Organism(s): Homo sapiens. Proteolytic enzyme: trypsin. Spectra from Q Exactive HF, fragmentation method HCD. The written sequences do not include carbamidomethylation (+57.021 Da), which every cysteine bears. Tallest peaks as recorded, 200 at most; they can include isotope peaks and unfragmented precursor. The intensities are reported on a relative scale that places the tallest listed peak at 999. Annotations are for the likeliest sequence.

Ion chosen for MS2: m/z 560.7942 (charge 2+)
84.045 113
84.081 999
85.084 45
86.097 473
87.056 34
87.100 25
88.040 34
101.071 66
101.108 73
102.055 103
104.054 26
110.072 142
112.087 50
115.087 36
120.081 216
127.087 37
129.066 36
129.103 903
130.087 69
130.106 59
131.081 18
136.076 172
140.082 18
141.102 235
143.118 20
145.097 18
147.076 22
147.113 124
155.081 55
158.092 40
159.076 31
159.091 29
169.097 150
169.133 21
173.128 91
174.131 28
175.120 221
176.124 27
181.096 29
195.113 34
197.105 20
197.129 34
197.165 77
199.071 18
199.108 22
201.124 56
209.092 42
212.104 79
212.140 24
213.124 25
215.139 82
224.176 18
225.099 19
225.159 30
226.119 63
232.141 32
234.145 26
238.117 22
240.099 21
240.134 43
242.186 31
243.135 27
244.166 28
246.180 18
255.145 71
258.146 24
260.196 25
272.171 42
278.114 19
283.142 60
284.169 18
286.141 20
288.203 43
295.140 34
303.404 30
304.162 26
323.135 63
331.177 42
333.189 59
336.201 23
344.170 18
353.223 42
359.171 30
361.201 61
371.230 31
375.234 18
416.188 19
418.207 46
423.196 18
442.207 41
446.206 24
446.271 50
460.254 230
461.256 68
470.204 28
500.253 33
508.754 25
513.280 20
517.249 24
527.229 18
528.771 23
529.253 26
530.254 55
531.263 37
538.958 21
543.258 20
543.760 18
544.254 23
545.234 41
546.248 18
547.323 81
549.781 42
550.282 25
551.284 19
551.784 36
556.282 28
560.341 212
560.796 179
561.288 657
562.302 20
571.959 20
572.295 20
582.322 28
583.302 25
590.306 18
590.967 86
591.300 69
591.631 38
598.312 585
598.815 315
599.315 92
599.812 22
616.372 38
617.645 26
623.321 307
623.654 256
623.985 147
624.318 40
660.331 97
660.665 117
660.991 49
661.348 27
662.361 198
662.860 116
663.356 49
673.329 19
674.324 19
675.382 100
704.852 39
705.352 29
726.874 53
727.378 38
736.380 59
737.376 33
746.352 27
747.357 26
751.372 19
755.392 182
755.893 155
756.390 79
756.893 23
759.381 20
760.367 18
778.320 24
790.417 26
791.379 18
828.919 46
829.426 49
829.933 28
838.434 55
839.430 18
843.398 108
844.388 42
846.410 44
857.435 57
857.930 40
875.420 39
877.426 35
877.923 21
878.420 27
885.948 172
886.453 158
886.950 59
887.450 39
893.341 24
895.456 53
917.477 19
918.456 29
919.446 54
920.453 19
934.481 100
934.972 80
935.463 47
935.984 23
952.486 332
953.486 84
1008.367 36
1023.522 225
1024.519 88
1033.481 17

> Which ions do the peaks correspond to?
175.120: y1 +R
232.141: y2 +G
333.189: y3 +T
446.271: y4 +I
547.323: y5 +T
675.382: y6 +Q
838.434: y7 +Y
895.456: y8 +G
952.486: y9 +G
1023.522: y10 +A
169.097: b2 +PA
226.119: b3 +G
283.142: b4 +G
446.206: b5 +Y
158.092: y1-NH3
934.481: y9-H2O
141.102: a2
255.145: a4
418.207: a5
551.784: precursor-H2O²⁺
278.114: internal-GGY
84.045: immonium Q-NH3
86.097: immonium L/I
101.071: immonium Q
112.087: immonium R-NH3
136.076: immonium Y
87.100: immonium L/I 13C
176.124: y1 13C
953.486: y9 13C
1024.519: y10 13C

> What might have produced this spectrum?
PAGGYQTITGR, probability 0.99